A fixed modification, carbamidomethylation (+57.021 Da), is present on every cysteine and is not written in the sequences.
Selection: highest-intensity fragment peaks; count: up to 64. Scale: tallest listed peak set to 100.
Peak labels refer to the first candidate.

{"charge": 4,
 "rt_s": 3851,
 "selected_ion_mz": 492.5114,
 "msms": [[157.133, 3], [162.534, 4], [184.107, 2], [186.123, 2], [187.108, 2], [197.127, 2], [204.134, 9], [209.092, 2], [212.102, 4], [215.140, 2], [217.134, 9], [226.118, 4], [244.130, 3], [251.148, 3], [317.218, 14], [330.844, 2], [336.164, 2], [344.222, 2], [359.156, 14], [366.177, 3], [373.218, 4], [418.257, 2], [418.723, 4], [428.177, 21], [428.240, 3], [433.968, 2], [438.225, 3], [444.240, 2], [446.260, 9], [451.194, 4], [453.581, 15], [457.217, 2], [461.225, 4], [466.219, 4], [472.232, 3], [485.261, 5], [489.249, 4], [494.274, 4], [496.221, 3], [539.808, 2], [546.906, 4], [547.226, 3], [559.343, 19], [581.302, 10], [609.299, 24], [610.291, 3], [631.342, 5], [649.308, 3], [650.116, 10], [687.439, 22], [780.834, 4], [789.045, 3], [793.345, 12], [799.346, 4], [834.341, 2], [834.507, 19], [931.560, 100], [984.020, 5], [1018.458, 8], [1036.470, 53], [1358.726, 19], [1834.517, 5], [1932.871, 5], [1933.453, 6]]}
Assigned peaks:
- y2+ +GK, 204.134
- y3+ +L, 317.218
- y4+ +E, 446.260
- y5+ +I, 559.343
- y6+ +K, 687.439
- y6++, 344.222
- y7+ +F, 834.507
- y8+ +P, 931.560
- y11++ +NTD, 631.342
- y12+ +P, 1358.726
- y12+++, 453.581
- b2+ +DK, 244.130
- b3+ +D, 359.156
- b5+ +IH, 609.299
- b8++ +PNT, 461.225
- b9+ +D, 1036.470
- y2-H2O+, 186.123
- y2-NH3+, 187.108
- b2-H2O+, 226.118
- b9-H2O+, 1018.458
- a5+, 581.302
- parent++, 984.020
- internal PN-CO, 184.107
- internal PN, 212.102
- internal IH, 251.148
- internal DIH, 366.177
- internal PNTD, 428.177
- internal KDIH, 494.274
Leading candidate: DKDIHPNTDPFKIELGK (prob. 0.99)
PTMs: none
Chemical formula: C88H139N23O28
Mass error: +0.3 ppm
Matched intensity: 75%
Measured neutral mass: 1966.016 Da
Stretches of unproven order: D1-K2, I4-H5, N7-T8, G16-K17

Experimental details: The specimen is from Carassius carassius. Conditions of this sample: material: brain; extract: phosphopeptides (TiO2 enrichment). Digested with trypsin. Spectrometer: Q Exactive.